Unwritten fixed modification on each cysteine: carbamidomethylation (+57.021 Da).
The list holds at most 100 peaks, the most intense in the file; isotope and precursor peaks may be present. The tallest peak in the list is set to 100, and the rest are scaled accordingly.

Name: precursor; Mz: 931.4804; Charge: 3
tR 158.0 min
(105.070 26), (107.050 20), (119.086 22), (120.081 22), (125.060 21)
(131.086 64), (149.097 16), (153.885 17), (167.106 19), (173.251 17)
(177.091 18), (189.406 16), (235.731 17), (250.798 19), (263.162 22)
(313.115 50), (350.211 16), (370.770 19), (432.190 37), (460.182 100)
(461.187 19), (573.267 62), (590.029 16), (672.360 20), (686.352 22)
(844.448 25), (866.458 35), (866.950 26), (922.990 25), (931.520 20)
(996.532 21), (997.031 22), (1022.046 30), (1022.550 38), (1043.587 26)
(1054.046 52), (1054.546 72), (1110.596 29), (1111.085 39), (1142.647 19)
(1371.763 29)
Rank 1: [Glu->pyro-Glu]-ESNFLIDFLM[Oxidation]GGVSAAVAKTAASPIER
Chance of being right: 40%
Also possible: none of these, 60%
Labelled peaks: 120.081: immonium F; 313.115: b3; 432.190: a4; 460.182: b4; 461.187: b4 isotope; 573.267: b5; 672.360: y6; 686.352: b6; 844.448: y8; 866.458: y18++; 922.990: y19++; 996.532: y20++; 997.031: y20++ isotope; 1022.046: y21-CH4SO++; 1022.550: y21-CH4SO++ isotope; 1043.587: y10; 1054.046: y21++; 1054.546: y21++ isotope; 1110.596: y22++; 1142.647: y11; 1371.763: y14

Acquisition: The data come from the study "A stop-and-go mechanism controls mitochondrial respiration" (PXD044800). The sample was sourced from Saccharomyces cerevisiae. The sample: material: mitochondria. The digesting enzyme was trypsin. Note that the instrument was Orbitrap Exploris 480.